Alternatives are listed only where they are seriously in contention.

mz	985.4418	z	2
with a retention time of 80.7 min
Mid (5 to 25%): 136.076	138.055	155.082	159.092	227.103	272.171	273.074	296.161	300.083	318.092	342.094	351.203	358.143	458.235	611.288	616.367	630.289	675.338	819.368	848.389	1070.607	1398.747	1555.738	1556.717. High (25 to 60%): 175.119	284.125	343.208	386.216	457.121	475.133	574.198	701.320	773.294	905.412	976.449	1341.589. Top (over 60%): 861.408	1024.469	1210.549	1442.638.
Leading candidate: GPEMLTM(ox)WFGESEANVR [low, 55%]; GPEMLTMW(ox)FGESEANVR [low, 45%]
Measured neutral mass: 1968.869 Da
Ion assignments (top candidate): y8 861.408, y12 1442.638, y11 1341.589, b3 284.125, y1 175.119, immonium W 159.092, y6 675.338, b2 155.082, internal-PEM 358.143, b6-H2O 611.288

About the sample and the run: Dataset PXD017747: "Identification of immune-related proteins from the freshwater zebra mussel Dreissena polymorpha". Sample source (organism): Dreissena polymorpha. Proteolysis: trypsin. Measurements were performed with Q Exactive HF as the instrument.